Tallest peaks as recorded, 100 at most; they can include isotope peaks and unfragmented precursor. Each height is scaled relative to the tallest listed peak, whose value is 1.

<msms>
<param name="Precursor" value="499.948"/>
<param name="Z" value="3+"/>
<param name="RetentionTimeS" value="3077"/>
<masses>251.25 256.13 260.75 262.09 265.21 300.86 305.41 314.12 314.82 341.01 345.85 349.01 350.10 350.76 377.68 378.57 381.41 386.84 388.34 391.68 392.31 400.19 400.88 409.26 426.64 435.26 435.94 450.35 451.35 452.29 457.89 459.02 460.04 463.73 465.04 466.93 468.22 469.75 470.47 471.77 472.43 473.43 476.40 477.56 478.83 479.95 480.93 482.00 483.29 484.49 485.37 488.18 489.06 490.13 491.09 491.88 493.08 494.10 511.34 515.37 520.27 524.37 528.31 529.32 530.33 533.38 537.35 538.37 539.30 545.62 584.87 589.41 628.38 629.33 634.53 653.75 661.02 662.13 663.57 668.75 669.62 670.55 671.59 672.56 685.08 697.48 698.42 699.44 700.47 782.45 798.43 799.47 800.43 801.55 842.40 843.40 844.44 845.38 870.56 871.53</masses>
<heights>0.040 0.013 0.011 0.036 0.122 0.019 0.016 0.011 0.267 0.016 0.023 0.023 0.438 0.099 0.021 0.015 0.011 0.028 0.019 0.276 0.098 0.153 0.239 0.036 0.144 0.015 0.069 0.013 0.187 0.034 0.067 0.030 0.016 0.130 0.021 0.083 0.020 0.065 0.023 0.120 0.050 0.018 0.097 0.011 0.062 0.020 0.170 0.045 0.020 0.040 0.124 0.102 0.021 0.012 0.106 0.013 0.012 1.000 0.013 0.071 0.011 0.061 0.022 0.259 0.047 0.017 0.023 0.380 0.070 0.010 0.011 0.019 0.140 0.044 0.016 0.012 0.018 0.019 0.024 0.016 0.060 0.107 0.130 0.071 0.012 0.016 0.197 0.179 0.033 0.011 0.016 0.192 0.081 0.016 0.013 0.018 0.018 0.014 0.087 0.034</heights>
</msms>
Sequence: [TMTpro]-SHVATC[Carbamidomethyl]SK[TMTpro] - confident
Share of listed intensity explained: 61%; Organism: Homo sapiens; Observed mass: 1496.822 Da; Order not shown by the fragments: none
Explained peaks:
265.21 → b2++
314.82 → b3++
350.10 → b4++
392.31 → b1
400.19 → y4++
400.88 → b5++
435.94 → y5++
451.35 → y1
452.29 → y1 M+1
471.77 → b6-H2O++
476.40 → y6-H2O++
480.93 → b6++
485.37 → y6++
494.10 → prec-H2O+++
524.37 → b7++
529.32 → b2
530.33 → b2 M+1
538.37 → y2
539.30 → y2 M+1
628.38 → b3
629.33 → b3 M+1
698.42 → y3
799.47 → y4
870.56 → y5
871.53 → y5 M+1

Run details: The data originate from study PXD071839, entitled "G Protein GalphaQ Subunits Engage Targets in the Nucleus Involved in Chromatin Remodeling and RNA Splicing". The sample derives from Homo sapiens. Proximity labeling screen to identify signaling partners of the G protein alpha subunit Galphaq in HEK293A cells using TurboID fused to wild-type or constitutively active (Q209L) Galphaq, with a plasma membrane-targeted TurboID-CaaX as a non-specific control, each in triplicate. Biotinylated proteins were captured by streptavidin and quantified by TMT10plex multiplexed LC-MS/MS. The proteins underwent trypsin digestion. The measurements used Orbitrap Fusion as the mass spectrometer and CID for fragmentation. The fragment scans are low resolution (about ±0.5 m/z).